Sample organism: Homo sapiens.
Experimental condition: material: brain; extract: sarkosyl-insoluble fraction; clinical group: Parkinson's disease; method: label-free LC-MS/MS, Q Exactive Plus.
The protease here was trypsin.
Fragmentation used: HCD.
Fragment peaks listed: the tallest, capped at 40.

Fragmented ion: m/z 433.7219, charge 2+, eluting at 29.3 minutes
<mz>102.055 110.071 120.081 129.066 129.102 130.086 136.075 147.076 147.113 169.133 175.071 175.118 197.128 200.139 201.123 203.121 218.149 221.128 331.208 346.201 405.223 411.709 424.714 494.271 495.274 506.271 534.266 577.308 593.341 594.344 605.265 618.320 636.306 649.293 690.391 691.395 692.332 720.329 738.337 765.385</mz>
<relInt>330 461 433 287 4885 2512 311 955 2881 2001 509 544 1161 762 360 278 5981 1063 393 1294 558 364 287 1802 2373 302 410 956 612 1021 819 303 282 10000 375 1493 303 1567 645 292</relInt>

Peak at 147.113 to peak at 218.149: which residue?
Difference 71.036, in line with alanine (A) (residue mass 71.037).

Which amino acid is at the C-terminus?
The residue is lysine (K).

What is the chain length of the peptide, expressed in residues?
The peptide is 7 residues long.

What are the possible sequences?
  RFTEDAK | 95%

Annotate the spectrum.
immonium E (102.055), immonium F (120.081), y1-H2O (129.102), y1-NH3 (130.086), y1 (147.113), y2-H2O (200.139), y2-NH3 (201.123), y2 (218.149), b3 (405.223), precursor-H2O 2+ (424.714), a4 (506.271), b4 (534.266), b5 (649.293), a6 (692.332), b6 (720.329)

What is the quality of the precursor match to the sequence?
The theoretical m/z is 433.7220, which gives an error of -0.2 ppm.

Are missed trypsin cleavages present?
1 missed, following R1.

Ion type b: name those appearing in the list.
b3, b4, b5 and b6.